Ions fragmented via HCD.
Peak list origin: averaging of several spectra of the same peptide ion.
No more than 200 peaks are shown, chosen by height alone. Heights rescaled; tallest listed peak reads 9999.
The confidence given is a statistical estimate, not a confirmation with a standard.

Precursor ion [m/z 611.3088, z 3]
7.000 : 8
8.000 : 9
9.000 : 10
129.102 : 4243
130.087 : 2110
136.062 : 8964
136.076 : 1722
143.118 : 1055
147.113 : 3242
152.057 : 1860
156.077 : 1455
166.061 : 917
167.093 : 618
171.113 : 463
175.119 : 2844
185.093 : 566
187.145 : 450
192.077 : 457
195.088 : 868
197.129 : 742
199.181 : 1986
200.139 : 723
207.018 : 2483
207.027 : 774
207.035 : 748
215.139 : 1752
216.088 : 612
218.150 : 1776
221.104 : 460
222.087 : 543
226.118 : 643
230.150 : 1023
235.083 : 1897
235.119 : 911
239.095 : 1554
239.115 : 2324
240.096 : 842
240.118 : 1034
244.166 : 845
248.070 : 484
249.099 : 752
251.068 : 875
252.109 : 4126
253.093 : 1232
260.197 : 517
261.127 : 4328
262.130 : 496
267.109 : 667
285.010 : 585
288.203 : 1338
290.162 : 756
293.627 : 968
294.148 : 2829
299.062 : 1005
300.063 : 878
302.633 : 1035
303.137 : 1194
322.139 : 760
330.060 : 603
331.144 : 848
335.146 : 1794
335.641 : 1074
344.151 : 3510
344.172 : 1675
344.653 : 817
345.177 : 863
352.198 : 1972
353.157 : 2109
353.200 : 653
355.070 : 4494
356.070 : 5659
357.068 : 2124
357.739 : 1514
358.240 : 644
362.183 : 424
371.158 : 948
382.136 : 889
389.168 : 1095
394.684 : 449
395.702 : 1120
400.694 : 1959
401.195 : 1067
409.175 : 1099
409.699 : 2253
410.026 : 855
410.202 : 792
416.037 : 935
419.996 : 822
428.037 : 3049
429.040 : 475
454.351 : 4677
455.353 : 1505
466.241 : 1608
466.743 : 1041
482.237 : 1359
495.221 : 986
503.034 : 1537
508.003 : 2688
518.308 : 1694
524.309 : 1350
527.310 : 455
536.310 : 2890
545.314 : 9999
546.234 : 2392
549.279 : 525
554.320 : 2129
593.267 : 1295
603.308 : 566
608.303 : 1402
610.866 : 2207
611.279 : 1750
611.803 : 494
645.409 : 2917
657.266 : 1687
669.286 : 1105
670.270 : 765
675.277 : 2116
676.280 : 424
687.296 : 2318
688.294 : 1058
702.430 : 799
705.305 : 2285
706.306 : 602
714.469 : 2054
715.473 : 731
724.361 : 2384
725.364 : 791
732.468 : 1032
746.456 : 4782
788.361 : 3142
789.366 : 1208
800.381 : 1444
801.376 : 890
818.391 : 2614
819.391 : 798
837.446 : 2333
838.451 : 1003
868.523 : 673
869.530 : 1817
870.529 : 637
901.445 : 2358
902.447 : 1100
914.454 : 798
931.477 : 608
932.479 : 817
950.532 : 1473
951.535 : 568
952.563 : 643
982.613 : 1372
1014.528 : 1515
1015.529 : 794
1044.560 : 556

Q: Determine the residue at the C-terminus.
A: K, lysine.

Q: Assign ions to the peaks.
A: y1 = 147.113; y2 = 294.148; y3 = 409.175; y4 = 546.234; y5 = 675.277; y6 = 788.361; y6++ = 394.684; y7 = 901.445; y8 = 1014.528; b2 = 252.109; b3 = 389.168; b3++ = 195.088; b5++ = 302.633; b6 = 705.305; b6++ = 353.157; b7 = 818.391; b7++ = 409.699; b8 = 931.477; b8++ = 466.241; b9 = 1044.560; y1-H2O = 129.102; y1-NH3 = 130.087; y2-CH4SO = 230.150; y3-CH4SO = 345.177; y4-CH4SO = 482.237; y5-CH4SO = 611.279; y5-H2O = 657.266; y6-CH4SO = 724.361; y7-CH4SO = 837.446; y8-CH4SO = 950.532; b2-NH3 = 235.083; b3-H2O = 371.158; b5-H2O++ = 293.627; b6-H2O = 687.296; b6-H2O++ = 344.151; b7-H2O = 800.381; b7-H2O++ = 400.694; b8-NH3 = 914.454; internal EHD = 382.136; internal IEHD = 495.221; b6-H2O++ iso1 = 344.653; b7-H2O++ iso1 = 401.195; b7++ iso1 = 410.202; b8++ iso1 = 466.743; y5 iso1 = 676.280; b6-H2O iso1 = 688.294; b6 iso1 = 706.306; y6-CH4SO iso1 = 725.364; y6 iso1 = 789.366; b7-H2O iso1 = 801.376; b7 iso1 = 819.391; y7-CH4SO iso1 = 838.451; y7 iso1 = 902.447; y8-CH4SO iso1 = 951.535; y8 iso1 = 1015.529

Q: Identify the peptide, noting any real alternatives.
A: NHHNTTILLIEHDM[+15.9949]K (confidence 99%)

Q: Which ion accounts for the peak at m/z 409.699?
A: That's b7++ at m/z 409.699, in other words the first 7 residues (NHHNTTI), charge 2+.

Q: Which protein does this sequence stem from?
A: High-affinity branched-chain amino acid transport ATP-binding protein LivG (livG, P0A9S7), residues 201 to 215.

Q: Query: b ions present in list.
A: b2, b3, b5, b6, b7, b8 and b9.